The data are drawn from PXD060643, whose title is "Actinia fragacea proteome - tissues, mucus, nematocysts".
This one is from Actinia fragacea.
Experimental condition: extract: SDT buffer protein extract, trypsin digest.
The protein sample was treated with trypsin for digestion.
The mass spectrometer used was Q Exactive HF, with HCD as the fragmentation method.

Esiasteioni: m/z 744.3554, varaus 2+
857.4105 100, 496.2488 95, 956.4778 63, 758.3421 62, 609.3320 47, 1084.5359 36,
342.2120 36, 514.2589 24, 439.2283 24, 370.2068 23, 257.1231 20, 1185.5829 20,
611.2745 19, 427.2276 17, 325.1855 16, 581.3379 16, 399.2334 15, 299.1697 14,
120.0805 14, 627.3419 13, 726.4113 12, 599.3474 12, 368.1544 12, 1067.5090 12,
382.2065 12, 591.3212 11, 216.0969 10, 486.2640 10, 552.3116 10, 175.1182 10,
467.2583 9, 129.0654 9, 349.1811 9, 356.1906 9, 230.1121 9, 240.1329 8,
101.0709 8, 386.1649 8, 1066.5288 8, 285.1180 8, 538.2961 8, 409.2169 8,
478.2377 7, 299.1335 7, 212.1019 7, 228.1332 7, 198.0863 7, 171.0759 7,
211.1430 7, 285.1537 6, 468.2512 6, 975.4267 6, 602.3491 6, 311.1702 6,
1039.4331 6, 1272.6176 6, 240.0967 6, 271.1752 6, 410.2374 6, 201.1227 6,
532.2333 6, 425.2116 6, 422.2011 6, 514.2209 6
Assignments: {"857.4105": "y7+", "496.2488": "y4+", "956.4778": "y8+", "758.3421": "y6+", "1084.5359": "y9+", "1185.5829": "y10+", "611.2745": "y5+", "120.0805": "imm(F)", "1067.5090": "y9-NH3+", "216.0969": "b3+", "175.1182": "y1+", "129.0654": "b2+", "349.1811": "y3+", "230.1121": "internal-TQ", "101.0709": "a2+", "386.1649": "b5-H2O+", "1066.5288": "y9-H2O+", "285.1180": "b4-H2O+", "478.2377": "y4-H2O+", "212.1019": "internal-TQ-H2O", "228.1332": "internal-QV", "198.0863": "b3-H2O+", "1272.6176": "y11+", "532.2333": "b6+", "514.2209": "b6-H2O+"}
Shortlist:
- AGSSTQVVFDFSSR: 99%
PTMs: none | Formula: C64H98N18O23 | Theoretical neutral mass: 1486.7052 Da | Matched intensity: 53% | Backbone bonds with an ion: 11 of 13 | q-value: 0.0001 | Measured neutral mass: 1486.696 Da | Peptide ends: one end was not made by the enzyme